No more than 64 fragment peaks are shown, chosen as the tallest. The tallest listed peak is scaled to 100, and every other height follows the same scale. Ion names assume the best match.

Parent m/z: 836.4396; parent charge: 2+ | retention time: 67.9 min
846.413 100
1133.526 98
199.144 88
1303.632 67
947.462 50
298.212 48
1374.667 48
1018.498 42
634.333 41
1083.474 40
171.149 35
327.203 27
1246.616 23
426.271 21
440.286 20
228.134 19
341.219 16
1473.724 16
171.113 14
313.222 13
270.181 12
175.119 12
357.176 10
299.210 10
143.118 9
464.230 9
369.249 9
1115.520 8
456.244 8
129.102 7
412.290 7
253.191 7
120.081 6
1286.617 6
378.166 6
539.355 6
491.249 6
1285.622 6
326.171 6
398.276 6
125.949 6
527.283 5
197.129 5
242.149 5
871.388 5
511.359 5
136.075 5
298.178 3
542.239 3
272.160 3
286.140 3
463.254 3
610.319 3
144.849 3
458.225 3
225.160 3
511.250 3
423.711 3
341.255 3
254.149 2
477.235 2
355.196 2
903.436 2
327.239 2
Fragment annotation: 175.12 is y1; 464.23 is y4; 634.33 is y6; 846.41 is y8; 423.71 is y8 2+; 947.46 is y9; 1018.50 is y10; 1133.53 is y11; 1246.62 is y12; 1303.63 is y13; 1374.67 is y14; 1473.72 is y15; 199.14 is b2; 298.21 is b3; 369.25 is b4; 426.27 is b5; 539.36 is b6; 1115.52 is y11-H2O; 1285.62 is y13-H2O; 171.15 is a2; 341.26 is a4; 398.28 is a5; 511.36 is a6; 143.12 is int(VA-CO); 171.11 is int(VA); 228.13 is int(VAG); 242.15 is int(AGI); 254.15 is int(LSA-H2O); 270.18 is int(VVA); 272.16 is int(LSA); 286.14 is int(GID); 327.20 is int(VVAG); 341.22 is int(VAGI); 357.18 is int(AGID); 1286.62 is y13-H2O 13C
Peptide call: VVVAGIDATPDGLSAMR
Chance of being right: 0.99
PTMs: none | Chemical formula: C71H122N20O24S | Calculated monoisotopic mass: 1670.8662 Da | Intensity explained: 82% | Bond coverage: 11 of 16 | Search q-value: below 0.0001 | Residues the ladder does not order: P10-D11, G12-L13, S14-M16

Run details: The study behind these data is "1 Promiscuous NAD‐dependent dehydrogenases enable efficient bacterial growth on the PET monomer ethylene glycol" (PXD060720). This sample is of Paracoccus denitrificans SD1 origin. Experimental condition: material: cells. The peptides result from digestion with trypsin. How were the spectra acquired? On Orbitrap Exploris 480, using HCD.